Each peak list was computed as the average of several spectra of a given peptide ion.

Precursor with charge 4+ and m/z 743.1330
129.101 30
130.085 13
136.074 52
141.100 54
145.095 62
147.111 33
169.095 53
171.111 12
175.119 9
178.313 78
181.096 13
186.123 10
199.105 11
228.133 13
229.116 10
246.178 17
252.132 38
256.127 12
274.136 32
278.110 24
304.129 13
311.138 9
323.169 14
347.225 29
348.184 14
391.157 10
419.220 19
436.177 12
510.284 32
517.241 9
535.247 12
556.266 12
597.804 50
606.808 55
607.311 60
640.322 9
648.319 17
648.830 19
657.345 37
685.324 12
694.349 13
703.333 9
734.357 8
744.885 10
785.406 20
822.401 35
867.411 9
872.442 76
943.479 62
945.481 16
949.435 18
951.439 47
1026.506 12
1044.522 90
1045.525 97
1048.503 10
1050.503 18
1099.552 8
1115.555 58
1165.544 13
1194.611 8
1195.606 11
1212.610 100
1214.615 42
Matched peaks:
mz,ion
129.101,a2
130.085,y1-17
136.074,imm. Y
141.100,int(PA-28)
147.111,y1
169.095,int(PA)
171.111,int(GI)
181.096,int(TP-18)
199.105,int(TP)
228.133,int(QV)
229.116,int(N[Deamidated]I)
246.178,y2
256.127,int(TAT-18)
274.136,int(TAT)
311.138,int(FY)
347.225,y3
510.284,y4
556.266,int(PATASQ)
597.804,y11-18^2
606.808,y11^2
607.311,y11^2 isotope
640.322,y5-17
648.319,y12-18^2
648.830,y12-18^2 isotope
657.345,y5
734.357,b15-17^2
785.406,y6
872.442,y7
943.479,y8
1026.506,y9-18
1044.522,y9
1045.525,y9 isotope
1115.555,y10
1194.611,y11-18
1195.606,y11-18 isotope
1212.610,y11
Peptide call: VGN[Deamidated]ISGIASVDDQVKTATPATASQFYTVK
Conf.: strong, 90%
Mods: deamidation on N3 | Chemical formula: C130H209N33O46 | Monoisotopic mass: 2968.5029 Da | Explained intensity: 68% | Protein: Potassium binding protein Kbp (kbp, P0ADE6) | Location: 74-102 | Organism: Escherichia coli | Order taken from the database: V1-T18

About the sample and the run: The biological material was derived from Escherichia coli. The fragmentation method was HCD.